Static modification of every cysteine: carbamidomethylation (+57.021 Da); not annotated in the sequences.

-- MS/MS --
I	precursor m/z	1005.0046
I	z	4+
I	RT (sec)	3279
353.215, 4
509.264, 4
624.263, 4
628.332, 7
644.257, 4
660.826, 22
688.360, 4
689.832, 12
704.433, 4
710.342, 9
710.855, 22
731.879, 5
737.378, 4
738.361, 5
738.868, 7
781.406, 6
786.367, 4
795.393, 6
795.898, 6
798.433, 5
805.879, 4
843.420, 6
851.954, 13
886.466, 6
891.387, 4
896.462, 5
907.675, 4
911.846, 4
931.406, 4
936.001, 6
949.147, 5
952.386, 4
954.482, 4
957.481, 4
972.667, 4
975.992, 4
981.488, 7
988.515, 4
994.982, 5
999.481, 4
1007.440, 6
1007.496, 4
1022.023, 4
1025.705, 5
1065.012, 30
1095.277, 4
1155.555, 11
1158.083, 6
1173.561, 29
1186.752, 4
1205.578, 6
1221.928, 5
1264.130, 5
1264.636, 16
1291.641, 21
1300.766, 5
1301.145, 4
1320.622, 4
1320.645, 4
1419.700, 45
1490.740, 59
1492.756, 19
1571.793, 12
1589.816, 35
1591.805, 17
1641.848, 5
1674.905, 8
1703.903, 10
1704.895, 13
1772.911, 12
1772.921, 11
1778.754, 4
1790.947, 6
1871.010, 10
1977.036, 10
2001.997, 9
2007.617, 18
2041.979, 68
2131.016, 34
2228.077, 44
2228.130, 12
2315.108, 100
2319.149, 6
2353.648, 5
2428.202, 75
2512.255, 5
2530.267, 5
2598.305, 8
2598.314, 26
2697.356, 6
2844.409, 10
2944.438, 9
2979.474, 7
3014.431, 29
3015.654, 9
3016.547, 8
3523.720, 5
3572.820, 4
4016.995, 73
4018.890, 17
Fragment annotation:
* 2315.108 = y19
* 2428.202 = y20
* 4016.995 = precursor
* 2041.979 = y16
* 1490.740 = b13
* 1419.700 = b12
* 2228.077 = y18
* 1589.816 = b14
* 1065.012 = y17++
* 1173.561 = b10
* 660.826 = b11++
* 851.954 = b15++
* 1571.793 = b14-H2O
* 1772.911 = b16-NH3
* 1155.555 = b10-H2O
* 1871.010 = b17-H2O
* 2844.409 = y24
* 710.342 = b12++
* 2598.305 = y22
* 628.332 = b5
* 795.898 = b14++ isotope
* 936.001 = b17-H2O++
* 843.420 = b15-NH3++
* 2697.356 = y23
* 795.393 = b14++
* 1205.578 = y20-H2O++
* 886.466 = b16-H2O++
* 738.361 = y5
* 1264.130 = y21++
* 1320.622 = b11
* 988.515 = b18++
* 353.215 = b3-NH3
* 957.481 = b8
Proposed peptides: {"KQIEETDLSEFVAVLSVSPYYNKPNQEGLYQHYK": "90%"}
Mods: none
Theoretical neutral mass: 4015.9844 Da
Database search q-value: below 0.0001
Protein's organism: Chryseobacterium nematophagum
Neutral mass: 4015.989 Da

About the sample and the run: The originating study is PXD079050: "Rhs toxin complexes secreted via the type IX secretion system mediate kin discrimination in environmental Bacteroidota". Source species: Chryseobacterium nematophagum. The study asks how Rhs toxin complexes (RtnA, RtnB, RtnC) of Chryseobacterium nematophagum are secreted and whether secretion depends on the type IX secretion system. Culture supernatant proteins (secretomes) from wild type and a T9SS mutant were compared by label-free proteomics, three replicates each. Experimental condition: material: culture supernatant (secreted proteins); time: overnight culture; extract: TCA precipitation. The protease here was trypsin. Instrument for these spectra: timsTOF HT.